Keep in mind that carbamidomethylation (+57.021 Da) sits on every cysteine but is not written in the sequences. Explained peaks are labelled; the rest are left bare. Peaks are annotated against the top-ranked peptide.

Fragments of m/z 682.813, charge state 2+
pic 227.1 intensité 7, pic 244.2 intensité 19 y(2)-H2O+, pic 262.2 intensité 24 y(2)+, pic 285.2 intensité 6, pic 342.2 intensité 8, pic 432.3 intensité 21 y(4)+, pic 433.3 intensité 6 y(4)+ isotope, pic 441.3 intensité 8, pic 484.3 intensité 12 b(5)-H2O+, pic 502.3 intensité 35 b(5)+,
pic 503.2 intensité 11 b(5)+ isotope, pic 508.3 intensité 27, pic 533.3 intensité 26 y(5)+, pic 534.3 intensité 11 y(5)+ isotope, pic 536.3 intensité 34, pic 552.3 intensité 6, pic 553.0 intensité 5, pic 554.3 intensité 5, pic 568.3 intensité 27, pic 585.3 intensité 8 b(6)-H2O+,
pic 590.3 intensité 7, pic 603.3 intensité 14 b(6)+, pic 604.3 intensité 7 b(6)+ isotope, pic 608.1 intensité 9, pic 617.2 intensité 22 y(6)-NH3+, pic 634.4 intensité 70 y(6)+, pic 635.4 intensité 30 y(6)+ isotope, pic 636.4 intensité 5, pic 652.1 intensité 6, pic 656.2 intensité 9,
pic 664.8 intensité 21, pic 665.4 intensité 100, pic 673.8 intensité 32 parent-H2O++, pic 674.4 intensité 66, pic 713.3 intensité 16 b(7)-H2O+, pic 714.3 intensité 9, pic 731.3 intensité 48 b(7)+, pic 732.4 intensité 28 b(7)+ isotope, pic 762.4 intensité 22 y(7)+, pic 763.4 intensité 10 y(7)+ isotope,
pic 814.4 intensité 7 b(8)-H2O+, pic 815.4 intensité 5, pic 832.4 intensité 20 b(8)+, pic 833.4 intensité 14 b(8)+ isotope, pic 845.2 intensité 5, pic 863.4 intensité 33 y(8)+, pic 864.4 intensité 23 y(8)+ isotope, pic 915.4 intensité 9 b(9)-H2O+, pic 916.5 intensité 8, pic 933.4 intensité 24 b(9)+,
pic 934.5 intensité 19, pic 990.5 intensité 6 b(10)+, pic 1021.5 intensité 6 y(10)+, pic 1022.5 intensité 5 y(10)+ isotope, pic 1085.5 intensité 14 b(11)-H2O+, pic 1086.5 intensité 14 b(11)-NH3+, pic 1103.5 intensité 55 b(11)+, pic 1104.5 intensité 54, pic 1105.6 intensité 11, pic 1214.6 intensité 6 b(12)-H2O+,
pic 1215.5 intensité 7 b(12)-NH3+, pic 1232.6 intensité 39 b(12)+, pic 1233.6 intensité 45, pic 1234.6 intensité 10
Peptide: EVDGTTQTTGIEN
Confidence in the match: 99%
PTMs: none | Elemental formula: C54H89N15O26 | Backbone bonds with an ion: 9 of 12 | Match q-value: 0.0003 | Peptide ends: one end was not made by the enzyme

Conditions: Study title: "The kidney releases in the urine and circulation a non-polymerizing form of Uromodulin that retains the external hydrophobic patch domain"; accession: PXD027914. Biological source: Homo sapiens. Sample details: method: Orbitrap Fusion Lumos, chymotrypsin digest, CID. Enzyme: chymotrypsin. Fragmentation by CID. Fragment m/z values are accurate only to about 0.5.